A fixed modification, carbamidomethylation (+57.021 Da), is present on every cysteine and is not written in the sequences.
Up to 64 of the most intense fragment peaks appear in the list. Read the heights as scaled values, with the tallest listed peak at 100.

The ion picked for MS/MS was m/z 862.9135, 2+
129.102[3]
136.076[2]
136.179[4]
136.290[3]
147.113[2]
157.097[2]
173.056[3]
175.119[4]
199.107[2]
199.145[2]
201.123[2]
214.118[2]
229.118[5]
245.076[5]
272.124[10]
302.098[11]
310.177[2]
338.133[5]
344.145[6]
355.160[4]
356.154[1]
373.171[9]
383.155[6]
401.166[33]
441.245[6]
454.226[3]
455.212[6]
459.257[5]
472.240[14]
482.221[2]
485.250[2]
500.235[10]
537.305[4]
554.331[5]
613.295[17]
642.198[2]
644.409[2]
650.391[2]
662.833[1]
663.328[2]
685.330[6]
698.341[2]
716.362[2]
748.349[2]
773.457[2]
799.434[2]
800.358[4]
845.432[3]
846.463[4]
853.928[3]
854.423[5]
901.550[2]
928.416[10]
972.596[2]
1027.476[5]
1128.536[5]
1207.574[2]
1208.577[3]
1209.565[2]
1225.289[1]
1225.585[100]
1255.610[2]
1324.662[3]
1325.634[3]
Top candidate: VGDEVPTVQDAEYFR
Reliability: 99%
Other candidates: n/a
Modifications: none
Chemical formula: C76H113N19O27
Theoretical neutral mass: 1723.8053 Da
Precursor mass error: +4.1 ppm
Cleavages seen: 11 of 14
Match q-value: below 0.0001
Taxon: Bacteroides intestinalis
Neutral mass: 1723.812 Da
Ion assignments: y10 (1225.585); b4 (401.166); y10²⁺ (613.295); a5 (472.240); GDE internal (302.098); b5 (500.235); y7 (928.416); b3 (272.124); a4 (373.171); b4-H2O (383.155); y5 (685.330); DEV internal (344.145); DE internal (245.076); y9 (1128.536); y8 (1027.476); EV internal (229.118); y6 (800.358); y1 (175.119); a2 (129.102); y10-H2O+i (1208.577); y11 (1324.662); GD internal (173.056); PT internal (199.107); y10-H2O (1207.574); b5-H2O (482.221); y3 (485.250); b7 (698.341); b2 (157.097); TV internal (201.123); imm. Y (136.076); y11²⁺ (662.833)

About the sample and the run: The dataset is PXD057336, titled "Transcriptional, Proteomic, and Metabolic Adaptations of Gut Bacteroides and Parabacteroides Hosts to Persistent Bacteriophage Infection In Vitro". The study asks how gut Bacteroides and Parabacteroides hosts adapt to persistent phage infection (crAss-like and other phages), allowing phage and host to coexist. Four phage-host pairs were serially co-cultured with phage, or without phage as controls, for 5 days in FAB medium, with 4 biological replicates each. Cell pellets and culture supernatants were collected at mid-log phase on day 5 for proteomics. Enzymatic digestion was performed using trypsin. Instrument: Orbitrap Exploris 480 (fragmentation by HCD).